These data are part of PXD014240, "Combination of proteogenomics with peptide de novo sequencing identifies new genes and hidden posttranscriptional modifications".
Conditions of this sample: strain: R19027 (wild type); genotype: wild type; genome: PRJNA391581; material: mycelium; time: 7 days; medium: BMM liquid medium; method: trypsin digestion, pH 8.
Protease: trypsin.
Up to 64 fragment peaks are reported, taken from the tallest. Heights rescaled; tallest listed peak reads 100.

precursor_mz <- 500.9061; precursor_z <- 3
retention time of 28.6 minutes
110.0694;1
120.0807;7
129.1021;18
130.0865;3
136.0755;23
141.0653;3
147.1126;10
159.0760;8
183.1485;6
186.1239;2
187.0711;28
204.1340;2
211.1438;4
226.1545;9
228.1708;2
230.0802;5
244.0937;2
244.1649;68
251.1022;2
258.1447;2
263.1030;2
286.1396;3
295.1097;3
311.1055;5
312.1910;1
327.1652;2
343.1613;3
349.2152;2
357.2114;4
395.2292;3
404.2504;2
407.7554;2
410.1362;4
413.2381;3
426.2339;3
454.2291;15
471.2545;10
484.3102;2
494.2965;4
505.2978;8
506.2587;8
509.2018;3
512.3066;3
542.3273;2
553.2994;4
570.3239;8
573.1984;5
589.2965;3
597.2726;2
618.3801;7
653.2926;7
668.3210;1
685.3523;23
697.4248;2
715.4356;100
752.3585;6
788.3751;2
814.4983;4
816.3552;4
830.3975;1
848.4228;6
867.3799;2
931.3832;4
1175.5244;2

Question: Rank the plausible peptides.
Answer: KVENVDYM[Oxidation]FDPK, probability 0.99

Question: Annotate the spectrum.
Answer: 147.1126 = y1, 244.1649 = y2, 506.2587 = y4, 653.2926 = y5, 816.3552 = y6, 931.3832 = y7, 228.1708 = b2, 357.2114 = b3, 471.2545 = b4, 570.3239 = b5, 685.3523 = b6, 848.4228 = b7, 129.1021 = y1-H2O, 130.0865 = y1-NH3, 226.1545 = y2-H2O, 589.2965 = y5-CH4SO, 752.3585 = y6-CH4SO, 867.3799 = y7-CH4SO, 211.1438 = b2-NH3, 454.2291 = b4-NH3, 553.2994 = b5-NH3, 668.3210 = b6-NH3, 830.3975 = b7-H2O, 542.3273 = a5, 244.0937 = internal EN, 263.1030 = internal FD, 295.1097 = internal M[Oxidation]F, 311.1055 = internal YM[Oxidation], 343.1613 = internal VEN, 410.1362 = internal M[Oxidation]FD, 573.1984 = internal DYM[Oxidation]F, 120.0807 = imm. F, 136.0755 = imm. Y

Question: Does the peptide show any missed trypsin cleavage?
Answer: No cut occurred after K1, so the count is 1.